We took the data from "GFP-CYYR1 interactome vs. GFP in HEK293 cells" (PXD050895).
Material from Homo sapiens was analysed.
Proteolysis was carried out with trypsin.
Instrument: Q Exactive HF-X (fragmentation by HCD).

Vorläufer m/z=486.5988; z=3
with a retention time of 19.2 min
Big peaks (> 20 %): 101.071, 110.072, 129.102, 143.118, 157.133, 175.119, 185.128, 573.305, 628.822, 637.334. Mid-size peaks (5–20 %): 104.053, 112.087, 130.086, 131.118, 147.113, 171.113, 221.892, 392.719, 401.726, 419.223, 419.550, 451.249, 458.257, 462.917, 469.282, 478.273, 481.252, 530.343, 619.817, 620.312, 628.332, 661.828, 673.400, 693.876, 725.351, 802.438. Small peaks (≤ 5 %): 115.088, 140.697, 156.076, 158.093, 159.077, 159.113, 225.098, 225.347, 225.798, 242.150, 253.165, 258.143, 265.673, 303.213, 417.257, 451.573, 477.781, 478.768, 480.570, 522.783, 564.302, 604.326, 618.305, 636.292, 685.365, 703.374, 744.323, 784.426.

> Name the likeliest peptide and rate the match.
* ALQTERNDLNKR [firm, 99%]

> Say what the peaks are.
ion	m/z
y1	175.119
y2	303.213
y3	417.257
y4	530.343
y4(2+)	265.673
y7(2+)	458.257
y8(2+)	522.783
y9(2+)	573.305
y10(2+)	637.334
y11(2+)	693.876
y11(3+)	462.917
b2	185.128
y1-NH3	158.093
y9-H2O(2+)	564.302
y10-NH3(2+)	628.822
y11-NH3(2+)	685.365
a2	157.133
internal LQ	242.150
Imm-Q	101.071
Imm-R-NH3	112.087